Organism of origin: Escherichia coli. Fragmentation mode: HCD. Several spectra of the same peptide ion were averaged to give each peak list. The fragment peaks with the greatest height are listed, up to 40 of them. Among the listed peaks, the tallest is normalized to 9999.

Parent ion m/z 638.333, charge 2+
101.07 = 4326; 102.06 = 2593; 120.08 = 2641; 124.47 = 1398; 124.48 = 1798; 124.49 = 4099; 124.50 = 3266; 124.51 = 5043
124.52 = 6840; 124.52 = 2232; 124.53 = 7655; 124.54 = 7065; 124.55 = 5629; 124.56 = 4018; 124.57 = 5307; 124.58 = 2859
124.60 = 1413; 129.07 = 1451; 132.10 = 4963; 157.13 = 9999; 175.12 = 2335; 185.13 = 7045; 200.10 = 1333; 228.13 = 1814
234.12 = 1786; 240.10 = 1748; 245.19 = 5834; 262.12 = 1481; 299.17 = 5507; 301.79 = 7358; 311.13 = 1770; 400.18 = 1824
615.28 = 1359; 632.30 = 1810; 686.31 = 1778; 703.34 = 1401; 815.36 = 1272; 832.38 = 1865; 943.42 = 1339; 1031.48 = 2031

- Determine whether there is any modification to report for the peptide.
  No modifications to list.

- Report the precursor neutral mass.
  M = (m/z − 1.00728) × 2 = 1274.651 Da.

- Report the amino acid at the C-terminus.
  Leucine or isoleucine, i.e. L/I.

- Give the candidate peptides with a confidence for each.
  ALNFGEAEQALL (0.99)

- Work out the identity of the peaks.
  157.13  a2+
185.13  b2+
245.19  y2+
299.17  b3+
132.10  y1+
101.07  imm Q
120.08  imm F
102.06  imm E
1031.48  b10+
832.38  b8+
400.18  internal-AEQA
632.30  b6+
686.31  b7-NH3+
703.34  b7+
615.28  b6-NH3+
943.42  b9-NH3+
815.36  b8-NH3+